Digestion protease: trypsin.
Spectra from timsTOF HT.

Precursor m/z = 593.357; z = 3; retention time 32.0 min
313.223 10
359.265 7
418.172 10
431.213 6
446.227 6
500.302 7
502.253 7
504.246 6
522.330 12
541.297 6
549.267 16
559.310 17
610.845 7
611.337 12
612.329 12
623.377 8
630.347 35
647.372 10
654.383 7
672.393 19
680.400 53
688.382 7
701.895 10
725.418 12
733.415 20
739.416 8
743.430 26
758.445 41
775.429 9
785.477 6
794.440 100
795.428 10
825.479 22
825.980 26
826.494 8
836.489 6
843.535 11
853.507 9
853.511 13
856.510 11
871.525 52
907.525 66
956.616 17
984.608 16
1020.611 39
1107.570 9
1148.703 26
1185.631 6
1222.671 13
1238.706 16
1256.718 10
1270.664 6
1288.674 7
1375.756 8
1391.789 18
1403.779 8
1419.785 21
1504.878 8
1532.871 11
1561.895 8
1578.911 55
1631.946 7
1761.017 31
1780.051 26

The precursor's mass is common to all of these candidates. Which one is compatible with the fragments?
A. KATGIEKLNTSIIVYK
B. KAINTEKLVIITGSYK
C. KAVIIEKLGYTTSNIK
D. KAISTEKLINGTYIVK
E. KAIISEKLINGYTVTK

The answer is D. b and y ions that find a matching peak: 6 for A, 5 for B, 3 for C, 20 for D and 6 for E.

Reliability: secure
Peak identities: 313.223 [b3] | 359.265 [y3] | 431.213 [int(ISTE)] | 446.227 [int(STEK)] | 522.330 [y4] | 623.377 [y5] | 630.347 [b6] | 680.400 [y6] | 733.415 [y13++] | 758.445 [b7] | 794.440 [y7] | 825.479 [y15++] | 825.980 [y15++ isotope] | 843.535 [a8] | 853.511 [b8-H2O] | 871.525 [b8] | 907.525 [y8] | 956.616 [a9] | 984.608 [b9] | 1020.611 [y9] | 1148.703 [y10] | 1238.706 [b12-H2O] | 1256.718 [b12] | 1391.789 [a13] | 1419.785 [b13] | 1504.878 [a14] | 1532.871 [b14] | 1561.895 [y14-NH3] | 1578.911 [y14] | 1631.946 [b15]